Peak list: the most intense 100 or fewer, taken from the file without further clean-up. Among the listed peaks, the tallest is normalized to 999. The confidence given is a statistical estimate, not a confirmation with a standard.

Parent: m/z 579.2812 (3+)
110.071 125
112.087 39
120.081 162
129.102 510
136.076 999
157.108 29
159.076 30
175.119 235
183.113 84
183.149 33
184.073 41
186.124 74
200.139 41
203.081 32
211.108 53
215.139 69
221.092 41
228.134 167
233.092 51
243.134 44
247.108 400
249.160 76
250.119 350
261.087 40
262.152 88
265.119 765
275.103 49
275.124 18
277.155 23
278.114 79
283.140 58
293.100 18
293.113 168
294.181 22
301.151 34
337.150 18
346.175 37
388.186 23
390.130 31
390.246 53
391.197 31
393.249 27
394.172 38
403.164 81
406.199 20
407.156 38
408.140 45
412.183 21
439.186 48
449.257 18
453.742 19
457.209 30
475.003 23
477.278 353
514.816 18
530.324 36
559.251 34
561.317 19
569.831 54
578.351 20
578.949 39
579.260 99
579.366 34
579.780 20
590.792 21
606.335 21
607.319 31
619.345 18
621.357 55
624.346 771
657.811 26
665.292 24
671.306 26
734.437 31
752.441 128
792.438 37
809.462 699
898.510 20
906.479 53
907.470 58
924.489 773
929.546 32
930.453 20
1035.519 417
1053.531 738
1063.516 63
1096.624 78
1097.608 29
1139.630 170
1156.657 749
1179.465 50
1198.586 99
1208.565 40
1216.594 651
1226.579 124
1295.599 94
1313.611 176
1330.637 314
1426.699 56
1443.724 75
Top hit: EYLNYEDGKFSKSR, 0.99
Elemental formula: C77H114N20O26; Precursor error: +0.3 ppm; Explained intensity: 70%; Backbone bonds with an ion: 12 of 13; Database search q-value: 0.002; Protein's organism: Homo sapiens
Annotation: 175.119 = y1 | 262.152 = y2 | 390.246 = y3 | 477.278 = y4 | 624.346 = y5 | 752.441 = y6 | 809.462 = y7 | 924.489 = y8 | 1053.531 = y9 | 1216.594 = y10 | 1330.637 = y11 | 1443.724 = y12 | 293.113 = b2 | 406.199 = b3 | 157.108 = y1-H2O | 606.335 = y5-H2O | 607.319 = y5-NH3 | 734.437 = y6-H2O | 792.438 = y7-NH3 | 906.479 = y8-H2O | 907.470 = y8-NH3 | 453.742 = y8-H2O²⁺ | 1035.519 = y9-H2O | 1198.586 = y10-H2O | 1313.611 = y11-NH3 | 1426.699 = y12-NH3 | 275.103 = b2-H2O | 388.186 = b3-H2O | 665.292 = b5-H2O | 265.119 = a2 | 186.124 = GK internal | 200.139 = LN-CO internal | 228.134 = LN internal | 249.160 = YL-CO internal | 250.119 = NY-CO internal | 277.155 = YL internal | 278.114 = NY internal | 301.151 = DGK internal | 390.130 = YED-H2O internal | 391.197 = YLN internal | 407.156 = NYE internal | 408.140 = YED internal | 112.087 = Imm-R-NH3 | 120.081 = Imm-F | 136.076 = Imm-Y

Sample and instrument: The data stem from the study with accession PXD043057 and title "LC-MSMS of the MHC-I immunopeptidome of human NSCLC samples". The analysed material came from Homo sapiens. Sample details: material: lung tumor tissue; clinical group: non-small cell lung carcinoma; extract: MHC class I immunoprecipitation (W6/32), eluted peptides. The peptides were not produced by a protease digestion step. The spectra were recorded on orbitrap.